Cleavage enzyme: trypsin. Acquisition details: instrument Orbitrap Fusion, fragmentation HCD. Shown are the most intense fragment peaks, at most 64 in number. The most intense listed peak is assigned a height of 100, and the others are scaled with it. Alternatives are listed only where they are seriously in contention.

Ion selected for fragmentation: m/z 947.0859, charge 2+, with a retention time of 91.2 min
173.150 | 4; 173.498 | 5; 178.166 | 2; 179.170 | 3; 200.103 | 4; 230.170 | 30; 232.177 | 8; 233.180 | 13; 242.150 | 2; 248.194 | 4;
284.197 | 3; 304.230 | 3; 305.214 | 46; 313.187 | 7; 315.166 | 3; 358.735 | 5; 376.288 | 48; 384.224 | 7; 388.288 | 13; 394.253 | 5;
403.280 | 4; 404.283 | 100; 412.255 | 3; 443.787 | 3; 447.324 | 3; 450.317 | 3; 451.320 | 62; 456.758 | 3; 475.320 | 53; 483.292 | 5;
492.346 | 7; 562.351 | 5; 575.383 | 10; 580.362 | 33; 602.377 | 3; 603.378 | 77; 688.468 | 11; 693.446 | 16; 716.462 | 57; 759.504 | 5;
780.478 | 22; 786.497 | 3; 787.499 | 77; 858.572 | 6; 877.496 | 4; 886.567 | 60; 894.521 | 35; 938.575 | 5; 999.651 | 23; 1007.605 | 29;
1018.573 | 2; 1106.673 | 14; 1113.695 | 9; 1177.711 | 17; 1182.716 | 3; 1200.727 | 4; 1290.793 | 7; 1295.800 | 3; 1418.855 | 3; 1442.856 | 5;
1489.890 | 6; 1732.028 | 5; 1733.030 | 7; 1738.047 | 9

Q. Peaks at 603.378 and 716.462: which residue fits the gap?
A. Measured gap 113.084 versus residue mass 113.084: a match to leucine or isoleucine (L/I).

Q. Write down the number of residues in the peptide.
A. 12 residues in total.

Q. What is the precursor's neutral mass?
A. Computed: 1892.157 Da. Method: (m/z − 1.00728) × 2.

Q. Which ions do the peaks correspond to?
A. b1 (404.283), b5 (787.499), b3 (603.378), y1 (451.320), b6 (886.567), b4 (716.462), b2 (475.320), a1 (376.288), whole tag (305.214), y5 (894.521), y2 (580.362), y6 (1007.605), b7 (999.651), y4 (780.478), y8 (1177.711), y3 (693.446), y7 (1106.673), a4 (688.468), a3 (575.383), b8 (1113.695), internal-AQL (313.187), y9 (1290.793), internal-AQLA (384.224), y11 (1489.890), a6 (858.572), y2-H2O (562.351), p-NH3²⁺ (938.575), a5 (759.504), b11 (1442.856), b9 (1200.727), internal-AQ (200.103), y5-NH3 (877.496), a2 (447.324), b9-H2O (1182.716), internal-QLAV (412.255), y10 (1418.855), internal-LAV (284.197), b10-H2O (1295.800), internal-INS (315.166), internal-QL (242.150)

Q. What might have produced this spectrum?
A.
- [TMTpro]-VAQLAVINSLEK[TMTpro] [very high]

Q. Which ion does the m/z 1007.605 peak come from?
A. The ion at m/z 1007.605 is y6, corresponding to the last 6 residues (INSLEK), charge 1+.